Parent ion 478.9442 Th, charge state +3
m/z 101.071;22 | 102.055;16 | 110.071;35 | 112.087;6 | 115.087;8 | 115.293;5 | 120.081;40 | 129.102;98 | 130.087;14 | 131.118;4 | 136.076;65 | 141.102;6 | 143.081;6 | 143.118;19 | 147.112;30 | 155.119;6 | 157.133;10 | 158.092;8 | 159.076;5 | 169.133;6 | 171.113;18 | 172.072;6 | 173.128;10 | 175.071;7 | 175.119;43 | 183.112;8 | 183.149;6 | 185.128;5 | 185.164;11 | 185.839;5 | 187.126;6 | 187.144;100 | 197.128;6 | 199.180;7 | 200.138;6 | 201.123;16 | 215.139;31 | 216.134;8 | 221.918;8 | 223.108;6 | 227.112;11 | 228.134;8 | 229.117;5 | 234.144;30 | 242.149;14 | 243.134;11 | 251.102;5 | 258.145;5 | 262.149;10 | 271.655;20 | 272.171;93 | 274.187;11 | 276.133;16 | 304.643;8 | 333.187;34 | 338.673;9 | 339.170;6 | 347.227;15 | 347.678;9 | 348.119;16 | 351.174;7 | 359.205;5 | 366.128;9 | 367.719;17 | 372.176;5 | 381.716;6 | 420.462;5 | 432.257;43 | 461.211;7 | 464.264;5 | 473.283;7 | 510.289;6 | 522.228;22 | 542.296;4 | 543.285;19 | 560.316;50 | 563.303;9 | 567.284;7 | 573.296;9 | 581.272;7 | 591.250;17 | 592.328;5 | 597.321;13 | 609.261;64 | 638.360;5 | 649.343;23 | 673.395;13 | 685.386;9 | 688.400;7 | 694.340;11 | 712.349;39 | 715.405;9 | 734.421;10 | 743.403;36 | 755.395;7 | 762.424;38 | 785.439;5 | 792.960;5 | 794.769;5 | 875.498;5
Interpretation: AAAHLQGLIQVASR
Confidence: 99%
Elemental formula: C62H107N21O18
Matched intensity: 26%
Species: Homo sapiens
Fragment ions:
560.316 → y5+
175.119 → y1+
432.257 → y4+
762.424 → b8+
110.071 → imm. H
333.187 → y3+
649.343 → b7+
101.071 → imm. Q
271.655 → y5-H2O++
543.285 → y5-NH3+
673.395 → y6+
262.149 → y2+
158.092 → y1-NH3+
115.087 → a2+
351.174 → b4+
143.081 → b2+
112.087 → imm. R-NH3
381.716 → b8++
592.328 → b6+
464.264 → b5+
258.145 → internal-VAS
638.360 → y12-NH3++
875.498 → b9+
542.296 → y5-H2O+
Likely interfering peptide: SRYDSIDSYLSK (3+, m/z 478.57): y1+ 147.112, y2+ 234.144, y3+ 347.227, y4+ 510.289, b4+ 522.228, y5+ 597.321, b5+ 609.261, y6+ 712.349

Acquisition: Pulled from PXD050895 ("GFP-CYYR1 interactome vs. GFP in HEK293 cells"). Biological source: Homo sapiens. Sample details: strain: HEK293; material: cell lysate; extract: GFP-Trap affinity pull-down. The protein sample was treated with trypsin for digestion. Acquired on Q Exactive HF-X with HCD.